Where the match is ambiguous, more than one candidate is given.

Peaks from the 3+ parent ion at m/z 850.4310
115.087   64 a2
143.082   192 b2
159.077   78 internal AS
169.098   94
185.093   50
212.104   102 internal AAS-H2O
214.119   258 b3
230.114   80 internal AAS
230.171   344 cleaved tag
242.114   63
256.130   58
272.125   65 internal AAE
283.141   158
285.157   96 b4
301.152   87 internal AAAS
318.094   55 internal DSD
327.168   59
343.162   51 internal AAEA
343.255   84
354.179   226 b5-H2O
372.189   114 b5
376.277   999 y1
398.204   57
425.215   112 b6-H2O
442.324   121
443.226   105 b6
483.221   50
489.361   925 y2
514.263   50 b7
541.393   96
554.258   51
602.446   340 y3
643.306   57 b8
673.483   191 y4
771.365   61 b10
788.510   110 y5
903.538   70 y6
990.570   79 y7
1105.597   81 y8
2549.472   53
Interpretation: AAAASAAEAGIATTGTEDSDDALLK[TMT6plex] 99%
Modifications: a TMT 6/10/11-plex tag on K25; Monoisotopic mass: 2548.2707 Da; Precursor error: +0.2 ppm; Bond coverage: 16 of 24; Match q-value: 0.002; Measured neutral mass: 2548.271 Da; Order not shown by the fragments: A9-G10, I11-E17

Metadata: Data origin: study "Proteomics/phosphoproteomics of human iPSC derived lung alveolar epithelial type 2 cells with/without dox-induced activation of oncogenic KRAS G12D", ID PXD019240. Organism of origin: Homo sapiens. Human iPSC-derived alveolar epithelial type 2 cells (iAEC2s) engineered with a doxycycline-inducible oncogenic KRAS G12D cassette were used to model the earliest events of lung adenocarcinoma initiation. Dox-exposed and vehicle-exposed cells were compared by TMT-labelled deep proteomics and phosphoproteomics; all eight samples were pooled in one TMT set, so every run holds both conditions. Proteins were subjected to digestion with trypsin. Acquired on Q Exactive HF-X. Fragments with a clear isotope pattern were recalculated as singly charged ions.